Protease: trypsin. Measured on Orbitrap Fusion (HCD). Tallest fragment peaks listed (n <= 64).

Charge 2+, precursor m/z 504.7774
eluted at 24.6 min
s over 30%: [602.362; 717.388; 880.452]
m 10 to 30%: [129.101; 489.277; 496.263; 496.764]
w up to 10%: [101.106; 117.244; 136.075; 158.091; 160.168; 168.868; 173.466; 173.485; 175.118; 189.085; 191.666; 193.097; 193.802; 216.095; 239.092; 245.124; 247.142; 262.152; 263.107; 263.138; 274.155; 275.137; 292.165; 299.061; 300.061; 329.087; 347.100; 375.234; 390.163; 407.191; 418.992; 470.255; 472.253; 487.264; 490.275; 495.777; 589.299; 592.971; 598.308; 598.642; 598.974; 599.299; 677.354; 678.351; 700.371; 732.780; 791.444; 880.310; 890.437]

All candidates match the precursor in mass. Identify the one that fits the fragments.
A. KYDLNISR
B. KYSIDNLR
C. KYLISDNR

A fits best. Counting the matched b and y ions gives 9 for A, 4 for B and 4 for C.

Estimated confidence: 0.99
Ions assigned:
101.106  a_1
136.075  imm. Y
158.091  y_1-17
175.118  y_1
245.124  y_2-17
262.152  y_2
274.155  b_2-18
275.137  b_2-17
292.165  b_2
375.234  y_3
390.163  b_3-17
407.191  b_3
472.253  y_4-17
489.277  y_4
496.263  parent-17(2+)
602.362  y_5
717.388  y_6
880.452  y_7